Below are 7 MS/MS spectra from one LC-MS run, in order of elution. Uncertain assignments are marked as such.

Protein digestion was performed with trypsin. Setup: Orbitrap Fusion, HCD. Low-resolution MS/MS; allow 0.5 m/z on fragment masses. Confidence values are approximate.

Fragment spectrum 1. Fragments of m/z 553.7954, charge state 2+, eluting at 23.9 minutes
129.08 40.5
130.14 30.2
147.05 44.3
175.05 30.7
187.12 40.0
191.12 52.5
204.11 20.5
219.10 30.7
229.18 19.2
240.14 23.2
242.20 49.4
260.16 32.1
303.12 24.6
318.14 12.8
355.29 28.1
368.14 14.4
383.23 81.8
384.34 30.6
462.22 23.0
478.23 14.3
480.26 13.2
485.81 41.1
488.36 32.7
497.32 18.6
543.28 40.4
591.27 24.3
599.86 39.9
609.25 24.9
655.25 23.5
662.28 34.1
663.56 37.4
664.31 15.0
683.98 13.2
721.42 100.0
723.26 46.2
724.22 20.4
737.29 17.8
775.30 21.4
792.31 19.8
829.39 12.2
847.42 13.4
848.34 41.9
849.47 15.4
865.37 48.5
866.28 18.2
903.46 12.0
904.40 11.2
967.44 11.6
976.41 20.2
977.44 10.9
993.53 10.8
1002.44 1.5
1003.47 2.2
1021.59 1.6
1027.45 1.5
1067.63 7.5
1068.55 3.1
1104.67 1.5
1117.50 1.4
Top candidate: IQQQFSDLK
Assignment confidence: 98%
Mods: none
Mass error: -0.5 ppm
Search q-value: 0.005
Species: Mus musculus
Observed mass: 1105.576 Da
Residues whose order the peaks leave open: S6-D7
Assigned peaks: 129.08 is y1-18 | 147.05 is y1 | 242.20 is b2 | 260.16 is y2 | 462.22 is y4 | 480.26 is b4-18 | 497.32 is y8^2 | 591.27 is y5-18 | 609.25 is y5 | 737.29 is y6 | 829.39 is b7-18 | 847.42 is b7 or y7-18 | 865.37 is y7 | 866.28 is y7 13C | 976.41 is y8-17 | 977.44 is y8-17 13C | 993.53 is y8

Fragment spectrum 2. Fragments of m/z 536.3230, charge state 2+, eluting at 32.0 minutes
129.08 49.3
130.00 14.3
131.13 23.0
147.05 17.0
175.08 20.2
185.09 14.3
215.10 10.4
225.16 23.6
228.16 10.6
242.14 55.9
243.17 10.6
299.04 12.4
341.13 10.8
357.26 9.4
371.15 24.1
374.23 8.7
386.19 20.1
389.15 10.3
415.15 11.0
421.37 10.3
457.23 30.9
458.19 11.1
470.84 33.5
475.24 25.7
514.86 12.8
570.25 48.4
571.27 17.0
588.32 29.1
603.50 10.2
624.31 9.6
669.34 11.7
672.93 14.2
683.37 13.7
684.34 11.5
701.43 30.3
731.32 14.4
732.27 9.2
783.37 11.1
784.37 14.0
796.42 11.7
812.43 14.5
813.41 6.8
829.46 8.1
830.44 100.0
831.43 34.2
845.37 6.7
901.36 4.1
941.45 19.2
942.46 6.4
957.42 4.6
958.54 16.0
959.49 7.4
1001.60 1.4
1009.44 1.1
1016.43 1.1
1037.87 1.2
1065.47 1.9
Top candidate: IQEILTQVK
Assignment confidence: 99%
Mods: none
Mass error: -2.0 ppm
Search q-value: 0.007
Species: Mus musculus
Observed mass: 1070.631 Da
Residues whose order the peaks leave open: Q7-V8
Assigned peaks: 129.08 is y1-18 | 147.05 is y1 | 225.16 is b2-17 | 228.16 is y2-18 | 242.14 is b2 | 357.26 is y3-17 | 371.15 is b3 | 374.23 is y3 | 470.84 is y8-18^2 | 475.24 is y4 | 588.32 is y5 | 683.37 is y6-18 | 701.43 is y6 | 812.43 is y7-18 | 830.44 is y7 | 831.43 is y7 13C | 941.45 is y8-17 | 942.46 is y8-17 13C | 958.54 is y8 | 959.49 is y8 13C

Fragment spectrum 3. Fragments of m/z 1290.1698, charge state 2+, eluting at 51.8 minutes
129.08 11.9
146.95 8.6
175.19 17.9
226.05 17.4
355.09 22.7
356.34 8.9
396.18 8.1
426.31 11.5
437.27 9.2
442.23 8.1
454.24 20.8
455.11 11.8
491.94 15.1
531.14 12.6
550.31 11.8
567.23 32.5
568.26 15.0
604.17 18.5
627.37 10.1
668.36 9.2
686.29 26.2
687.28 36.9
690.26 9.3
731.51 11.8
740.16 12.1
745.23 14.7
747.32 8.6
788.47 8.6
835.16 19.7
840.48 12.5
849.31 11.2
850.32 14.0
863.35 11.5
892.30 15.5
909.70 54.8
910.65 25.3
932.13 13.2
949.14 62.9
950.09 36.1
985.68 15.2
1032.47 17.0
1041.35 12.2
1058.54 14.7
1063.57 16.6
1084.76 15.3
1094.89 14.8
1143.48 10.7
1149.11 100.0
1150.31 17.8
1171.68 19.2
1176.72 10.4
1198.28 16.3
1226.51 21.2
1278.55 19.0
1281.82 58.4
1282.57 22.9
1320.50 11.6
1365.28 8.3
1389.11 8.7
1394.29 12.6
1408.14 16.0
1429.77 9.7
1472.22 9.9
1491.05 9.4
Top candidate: unassigned
Observed mass: 2578.325 Da

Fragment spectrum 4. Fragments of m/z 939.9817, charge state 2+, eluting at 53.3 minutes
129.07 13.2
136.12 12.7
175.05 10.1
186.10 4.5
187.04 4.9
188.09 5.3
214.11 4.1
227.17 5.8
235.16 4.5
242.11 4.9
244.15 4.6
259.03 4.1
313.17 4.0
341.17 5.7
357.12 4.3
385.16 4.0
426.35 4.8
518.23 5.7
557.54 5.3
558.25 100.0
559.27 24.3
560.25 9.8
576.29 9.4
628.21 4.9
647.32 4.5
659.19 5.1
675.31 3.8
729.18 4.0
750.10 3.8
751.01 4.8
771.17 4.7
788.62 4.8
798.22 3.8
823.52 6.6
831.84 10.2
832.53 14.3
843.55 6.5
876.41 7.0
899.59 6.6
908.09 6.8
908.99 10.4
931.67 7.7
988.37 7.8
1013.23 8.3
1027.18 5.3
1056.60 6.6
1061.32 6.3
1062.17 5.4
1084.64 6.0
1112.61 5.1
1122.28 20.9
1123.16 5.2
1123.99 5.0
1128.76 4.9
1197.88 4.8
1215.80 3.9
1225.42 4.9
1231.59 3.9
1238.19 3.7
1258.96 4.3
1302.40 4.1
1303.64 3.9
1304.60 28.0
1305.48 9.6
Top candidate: no reliable match
Observed mass: 1877.949 Da

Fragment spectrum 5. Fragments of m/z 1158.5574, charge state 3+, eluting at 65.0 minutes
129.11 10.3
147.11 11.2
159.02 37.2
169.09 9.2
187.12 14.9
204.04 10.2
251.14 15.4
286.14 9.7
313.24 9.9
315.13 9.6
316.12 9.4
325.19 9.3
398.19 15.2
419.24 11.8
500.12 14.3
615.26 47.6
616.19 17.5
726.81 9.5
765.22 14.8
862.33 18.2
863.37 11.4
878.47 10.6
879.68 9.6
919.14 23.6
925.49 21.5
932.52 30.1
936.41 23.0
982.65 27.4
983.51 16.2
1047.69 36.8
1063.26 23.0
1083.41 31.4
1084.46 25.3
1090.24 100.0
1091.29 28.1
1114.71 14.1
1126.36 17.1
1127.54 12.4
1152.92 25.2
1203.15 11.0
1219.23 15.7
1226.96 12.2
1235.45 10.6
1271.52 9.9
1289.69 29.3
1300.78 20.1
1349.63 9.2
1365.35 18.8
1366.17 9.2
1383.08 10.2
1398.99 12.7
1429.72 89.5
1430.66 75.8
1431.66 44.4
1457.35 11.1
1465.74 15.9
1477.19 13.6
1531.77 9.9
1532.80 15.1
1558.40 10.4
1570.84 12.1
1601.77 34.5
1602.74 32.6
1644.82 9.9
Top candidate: no reliable match
Observed mass: 3472.650 Da

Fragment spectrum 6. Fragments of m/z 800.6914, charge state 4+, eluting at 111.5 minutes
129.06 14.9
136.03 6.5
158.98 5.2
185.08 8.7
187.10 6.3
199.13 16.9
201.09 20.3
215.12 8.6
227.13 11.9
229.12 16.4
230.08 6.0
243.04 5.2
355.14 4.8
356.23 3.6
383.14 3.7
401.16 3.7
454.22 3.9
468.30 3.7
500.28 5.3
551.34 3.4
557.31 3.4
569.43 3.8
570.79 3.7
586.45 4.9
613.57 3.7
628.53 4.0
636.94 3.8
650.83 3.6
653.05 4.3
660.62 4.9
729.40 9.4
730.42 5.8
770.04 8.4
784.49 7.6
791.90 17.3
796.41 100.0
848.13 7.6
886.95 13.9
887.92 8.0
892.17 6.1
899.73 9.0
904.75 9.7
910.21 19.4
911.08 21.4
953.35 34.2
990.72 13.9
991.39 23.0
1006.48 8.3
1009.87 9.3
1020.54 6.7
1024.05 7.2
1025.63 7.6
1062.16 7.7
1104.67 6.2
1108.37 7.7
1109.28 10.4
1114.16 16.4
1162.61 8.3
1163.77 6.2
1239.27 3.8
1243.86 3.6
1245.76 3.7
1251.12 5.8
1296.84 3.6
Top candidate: unknown
Observed mass: 3198.736 Da

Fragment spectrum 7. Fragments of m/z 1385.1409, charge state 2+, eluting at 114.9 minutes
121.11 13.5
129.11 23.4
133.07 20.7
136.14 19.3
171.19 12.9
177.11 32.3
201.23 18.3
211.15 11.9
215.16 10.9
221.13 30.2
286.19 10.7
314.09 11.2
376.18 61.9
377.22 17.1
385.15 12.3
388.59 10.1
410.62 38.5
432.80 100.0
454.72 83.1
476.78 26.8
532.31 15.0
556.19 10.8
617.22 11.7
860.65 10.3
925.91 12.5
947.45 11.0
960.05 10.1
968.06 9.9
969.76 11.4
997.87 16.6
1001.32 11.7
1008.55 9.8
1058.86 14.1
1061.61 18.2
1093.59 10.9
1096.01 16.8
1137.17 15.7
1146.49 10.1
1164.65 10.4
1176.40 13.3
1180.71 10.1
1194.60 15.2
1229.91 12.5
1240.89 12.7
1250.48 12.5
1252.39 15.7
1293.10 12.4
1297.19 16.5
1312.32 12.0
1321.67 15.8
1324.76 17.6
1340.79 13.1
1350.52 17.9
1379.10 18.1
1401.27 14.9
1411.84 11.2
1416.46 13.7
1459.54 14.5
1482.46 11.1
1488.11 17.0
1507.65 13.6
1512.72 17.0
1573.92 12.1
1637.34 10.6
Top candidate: no reliable match
Observed mass: 2768.267 Da